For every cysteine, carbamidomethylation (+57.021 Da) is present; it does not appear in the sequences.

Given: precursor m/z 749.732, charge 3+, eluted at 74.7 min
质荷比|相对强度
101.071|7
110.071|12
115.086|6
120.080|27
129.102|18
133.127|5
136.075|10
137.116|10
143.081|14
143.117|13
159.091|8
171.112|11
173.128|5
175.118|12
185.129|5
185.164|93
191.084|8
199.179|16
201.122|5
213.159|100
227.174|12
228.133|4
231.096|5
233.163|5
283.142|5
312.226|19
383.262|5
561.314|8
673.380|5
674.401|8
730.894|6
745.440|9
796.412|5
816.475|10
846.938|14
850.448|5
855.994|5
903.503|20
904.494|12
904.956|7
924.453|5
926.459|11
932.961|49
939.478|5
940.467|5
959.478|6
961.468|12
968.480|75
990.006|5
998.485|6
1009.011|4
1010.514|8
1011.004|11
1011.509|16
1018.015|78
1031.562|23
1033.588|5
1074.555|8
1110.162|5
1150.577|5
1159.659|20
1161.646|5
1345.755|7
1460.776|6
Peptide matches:
1. VLVAGDTMDSVKQSAALCLLR [99%]
Modifications: only the fixed ones
Matched intensity: 73%
Bond coverage: 16 of 20
Protein match: AP-2 complex subunit alpha-2 (AP2A2, O94973)
Residues: 154-174
Protein's organism: Homo sapiens
Observed mass: 2246.174 Da
Residues whose order the peaks leave open: G5-D6, S10-V11, C18-L20
Fragment ions: 175.118: y1; 561.314: y4; 674.401: y5; 745.440: y6; 816.475: y7; 903.503: y8; 1031.562: y9; 1159.659: y10; 1345.755: y12; 673.380: y12^2+; 1460.776: y13; 730.894: y13^2+; 796.412: y14^2+; 846.938: y15^2+; 932.961: y17^2+; 968.480: y18^2+; 1018.015: y19^2+; 1074.555: y20^2+; 213.159: b2; 312.226: b3; 383.262: b4; 924.453: y17-NH3^2+; 959.478: y18-H2O^2+; 1009.011: y19-H2O^2+; 185.164: a2; 115.086: int AA-CO; 143.081: int AA; 143.117: int VA-CO; 171.112: int VA; 185.129: int AL; 199.179: int LL-CO; 227.174: int LL; 228.133: int VAG; 101.071: immonium Q

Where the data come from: Derived from Homo sapiens. Sample details: extract: whole proteome; method: triplex SILAC (light/medium/heavy), basic reversed-phase fractionation, Q Exactive; silac mix: light lenalidomide 1 uM, medium lenalidomide 10 uM, heavy DMSO; fraction: 23. The peptides result from digestion with trypsin. Fragmentation method: HCD.